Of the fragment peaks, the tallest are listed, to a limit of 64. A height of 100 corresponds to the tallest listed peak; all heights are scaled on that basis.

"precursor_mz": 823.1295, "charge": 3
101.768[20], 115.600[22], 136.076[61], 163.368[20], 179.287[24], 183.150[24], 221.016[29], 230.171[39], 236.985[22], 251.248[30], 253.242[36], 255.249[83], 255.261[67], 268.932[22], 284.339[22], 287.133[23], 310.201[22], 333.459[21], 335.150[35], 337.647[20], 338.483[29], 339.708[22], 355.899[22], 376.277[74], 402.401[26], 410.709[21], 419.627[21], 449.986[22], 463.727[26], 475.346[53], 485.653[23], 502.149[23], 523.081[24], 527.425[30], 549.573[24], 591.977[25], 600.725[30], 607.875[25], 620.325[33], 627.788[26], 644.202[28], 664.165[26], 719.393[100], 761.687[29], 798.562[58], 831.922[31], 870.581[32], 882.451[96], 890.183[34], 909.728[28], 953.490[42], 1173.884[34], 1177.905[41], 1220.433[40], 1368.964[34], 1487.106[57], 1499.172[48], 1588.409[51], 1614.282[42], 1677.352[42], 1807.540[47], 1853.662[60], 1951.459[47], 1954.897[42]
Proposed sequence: [TMT6plex]-FGGEVYAATC[Carbamidomethyl]AEALPLLVK[TMT6plex] (90%)
Modified residues: a TMT 6/10/11-plex tag on the N-terminus, carbamidomethylation on C10 and a TMT 6/10/11-plex tag on K19; Matched intensity: 24%; Backbone bonds with an ion: 7 of 18; Residues the ladder does not order: F1-E4, A8-L14, P15-L17
Peak identities:
101.768[20] <none>, 115.600[22] <none>, 136.076[61] <immonium Y>, 163.368[20] <none>, 179.287[24] <none>, 183.150[24] <none>, 221.016[29] <none>, 230.171[39] <cleaved tag>, 236.985[22] <none>, 251.248[30] <none>, 253.242[36] <none>, 255.249[83] <none>, 255.261[67] <none>, 268.932[22] <none>, 284.339[22] <none>, 287.133[23] <none>, 310.201[22] <none>, 333.459[21] <none>, 335.150[35] <none>, 337.647[20] <none>, 338.483[29] <none>, 339.708[22] <none>, 355.899[22] <none>, 376.277[74] <y1>, 402.401[26] <none>, 410.709[21] <none>, 419.627[21] <none>, 449.986[22] <none>, 463.727[26] <none>, 475.346[53] <y2>, 485.653[23] <none>, 502.149[23] <none>, 523.081[24] <none>, 527.425[30] <none>, 549.573[24] <none>, 591.977[25] <none>, 600.725[30] <none>, 607.875[25] <none>, 620.325[33] <b4>, 627.788[26] <none>, 644.202[28] <none>, 664.165[26] <none>, 719.393[100] <b5>, 761.687[29] <none>, 798.562[58] <y5>, 831.922[31] <none>, 870.581[32] <none>, 882.451[96] <b6>, 890.183[34] <none>, 909.728[28] <none>, 953.490[42] <b7>, 1173.884[34] <none>, 1177.905[41] <none>, 1220.433[40] <none>, 1368.964[34] <none>, 1487.106[57] <none>, 1499.172[48] <none>, 1588.409[51] <none>, 1614.282[42] <none>, 1677.352[42] <none>, 1807.540[47] <none>, 1853.662[60] <none>, 1951.459[47] <none>, 1954.897[42] <none>

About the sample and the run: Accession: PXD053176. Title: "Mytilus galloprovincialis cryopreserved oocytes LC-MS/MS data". The sample under study is from Mytilus galloprovincialis. Sample details: material: oocytes; multiplexed conditions: seawater control, DMSO 1.5 M, ethylene glycol 1.5 M, each cryoprotectant with flash freezing or monitored slow freezing; fraction: 6. Proteins were digested with trypsin. Data were collected on LTQ Orbitrap Elite.